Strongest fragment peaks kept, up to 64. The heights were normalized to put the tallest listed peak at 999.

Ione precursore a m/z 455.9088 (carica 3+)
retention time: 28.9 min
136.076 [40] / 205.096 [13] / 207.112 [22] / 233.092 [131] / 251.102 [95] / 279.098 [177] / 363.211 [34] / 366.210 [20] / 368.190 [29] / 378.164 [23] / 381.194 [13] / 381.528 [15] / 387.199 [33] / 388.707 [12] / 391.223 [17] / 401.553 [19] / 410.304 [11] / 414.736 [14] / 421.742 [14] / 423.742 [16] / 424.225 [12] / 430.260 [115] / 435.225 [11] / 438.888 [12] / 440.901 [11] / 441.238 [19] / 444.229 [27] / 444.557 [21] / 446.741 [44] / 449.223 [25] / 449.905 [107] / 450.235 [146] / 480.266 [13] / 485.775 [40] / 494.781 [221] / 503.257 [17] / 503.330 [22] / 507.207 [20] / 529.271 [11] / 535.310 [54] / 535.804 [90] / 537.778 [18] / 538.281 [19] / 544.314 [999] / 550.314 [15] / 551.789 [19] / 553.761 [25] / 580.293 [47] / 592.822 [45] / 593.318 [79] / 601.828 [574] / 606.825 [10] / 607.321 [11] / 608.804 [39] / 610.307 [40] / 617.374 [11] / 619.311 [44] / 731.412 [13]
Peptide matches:
1. YDVEKNNSRIK (confident, 99%)
Error: -0.2 ppm
Explained intensity: 80%
Residues whose order the peaks leave open: S8-R9
Interpreted peaks: 136.076: immonium Y | 251.102: a2 | 279.098: b2 | 363.211: y9(3+) | 366.210: y6(2+) | 378.164: b3 | 401.553: y10(3+) | 421.742: y7-NH3(2+) | 430.260: y7(2+) | 449.905: p-H2O(3+) | 450.235: p-NH3(3+) | 485.775: y8-H2O(2+) | 494.781: y8(2+) | 503.330: y4 | 507.207: b4 | 535.310: y9-H2O(2+) | 535.804: y9-NH3(2+) | 544.314: y9(2+) | 553.761: b9(2+) | 592.822: y10-H2O(2+) | 593.318: y10-NH3(2+) | 601.828: y10(2+) | 610.307: b10(2+) | 617.374: y5 | 731.412: y6

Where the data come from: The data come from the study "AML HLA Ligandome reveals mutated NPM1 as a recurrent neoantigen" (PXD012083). Sampled organism(s): Homo sapiens. Sample conditions: material: peripheral blood mononuclear cells; clinical group: acute myeloid leukemia; extract: HLA-bound peptides (immunoprecipitation). No protease was added before measurement. Which fragmentation method? CID.